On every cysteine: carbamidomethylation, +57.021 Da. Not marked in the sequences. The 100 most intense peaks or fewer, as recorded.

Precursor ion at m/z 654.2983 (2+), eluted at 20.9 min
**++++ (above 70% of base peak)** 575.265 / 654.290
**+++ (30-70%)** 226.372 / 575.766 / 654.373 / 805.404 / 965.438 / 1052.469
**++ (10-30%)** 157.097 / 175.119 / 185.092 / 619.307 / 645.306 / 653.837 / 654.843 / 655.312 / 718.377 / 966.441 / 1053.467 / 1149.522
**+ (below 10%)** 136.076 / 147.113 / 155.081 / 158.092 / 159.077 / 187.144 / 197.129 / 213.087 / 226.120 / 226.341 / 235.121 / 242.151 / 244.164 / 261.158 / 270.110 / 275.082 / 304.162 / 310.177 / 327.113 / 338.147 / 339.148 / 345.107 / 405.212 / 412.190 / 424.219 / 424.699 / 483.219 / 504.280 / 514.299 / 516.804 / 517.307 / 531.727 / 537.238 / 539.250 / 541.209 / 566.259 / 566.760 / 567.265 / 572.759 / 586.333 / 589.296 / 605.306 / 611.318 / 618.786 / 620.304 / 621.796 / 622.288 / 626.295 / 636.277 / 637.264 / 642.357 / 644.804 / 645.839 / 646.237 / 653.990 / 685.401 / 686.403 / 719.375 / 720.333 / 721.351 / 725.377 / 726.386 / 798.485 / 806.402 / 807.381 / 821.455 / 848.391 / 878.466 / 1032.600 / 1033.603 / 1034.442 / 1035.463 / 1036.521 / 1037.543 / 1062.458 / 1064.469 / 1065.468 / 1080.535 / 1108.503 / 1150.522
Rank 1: ASPSCSVDVTER 0.99
PTMs: only the fixed ones
Monoisotopic mass: 1306.5823 Da
Error: -0.2 ppm
Matched intensity: 43%
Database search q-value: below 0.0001
Neutral mass: 1306.582 Da
Order not fixed by the main ion series: none
Matched peaks: {"175.119": "y1", "304.162": "y2", "405.212": "y3", "504.280": "y4", "619.307": "y5", "718.377": "y6", "805.404": "y7", "965.438": "y8", "483.219": "y8++", "1052.469": "y9", "1149.522": "y10", "575.265": "y10++", "618.786": "y11++", "159.077": "b2", "158.092": "y1-NH3", "566.259": "y10-H2O++", "157.097": "SP-CO internal", "185.092": "SP internal", "566.760": "y10-H2O++ M+1", "567.265": "y10-H2O++ M+2", "575.766": "y10++ M+1", "719.375": "y6 M+1", "806.402": "y7 M+1", "966.441": "y8 M+1", "1053.467": "y9 M+1", "1150.522": "y10 M+1"}

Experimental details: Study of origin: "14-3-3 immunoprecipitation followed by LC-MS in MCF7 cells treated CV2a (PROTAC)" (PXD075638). The sample was prepared from Homo sapiens. Recorded for this sample: strain: MCF7; material: cells; extract: pan-14-3-3 immunoprecipitation. Digestion enzyme: trypsin. MS instrument: Orbitrap Exploris 480 | fragmentation: HCD.